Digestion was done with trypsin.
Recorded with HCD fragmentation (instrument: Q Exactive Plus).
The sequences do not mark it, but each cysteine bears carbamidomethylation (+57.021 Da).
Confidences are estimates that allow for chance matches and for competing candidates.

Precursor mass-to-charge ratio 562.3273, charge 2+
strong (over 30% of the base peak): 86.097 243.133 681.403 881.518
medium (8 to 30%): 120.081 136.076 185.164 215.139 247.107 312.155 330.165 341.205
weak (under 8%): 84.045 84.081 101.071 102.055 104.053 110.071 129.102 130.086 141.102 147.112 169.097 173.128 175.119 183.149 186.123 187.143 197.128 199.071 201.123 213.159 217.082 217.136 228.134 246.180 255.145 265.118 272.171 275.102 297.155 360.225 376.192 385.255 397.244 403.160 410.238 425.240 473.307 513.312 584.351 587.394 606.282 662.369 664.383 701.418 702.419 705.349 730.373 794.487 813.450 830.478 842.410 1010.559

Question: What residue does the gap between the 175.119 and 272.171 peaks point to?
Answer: A difference of 97.052 is observed; it matches proline (P), residue mass 97.053.

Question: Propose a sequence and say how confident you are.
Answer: LESLPAQLPR (99%)

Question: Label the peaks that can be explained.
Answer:
y1 +R	175.119
y2 +P	272.171
y3 +L	385.255
y4 +Q	513.312
y5 +A	584.351
y6 +P	681.403
y6^2	341.205
y7 +L	794.487
y8 +S	881.518
y9 +E	1010.559
b2 +LE	243.133
b3 +S	330.165
y2-NH3	255.145
y6-NH3	664.383
b3-H2O	312.155
b4-H2O	425.240
a2	215.139
internal-PA-CO	141.102
internal-PA	169.097
internal-SL-CO	173.128
internal-ES-H2O	199.071
internal-SL	201.123
internal-ES	217.082
internal-PAQ	297.155
internal-LPAQ	410.238
immonium E-H2O	84.045
immonium L/I	86.097
immonium Q	101.071
immonium E	102.055

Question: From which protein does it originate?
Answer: Oligodendrocyte-myelin glycoprotein (Omg, Q63912), residues 90 to 99.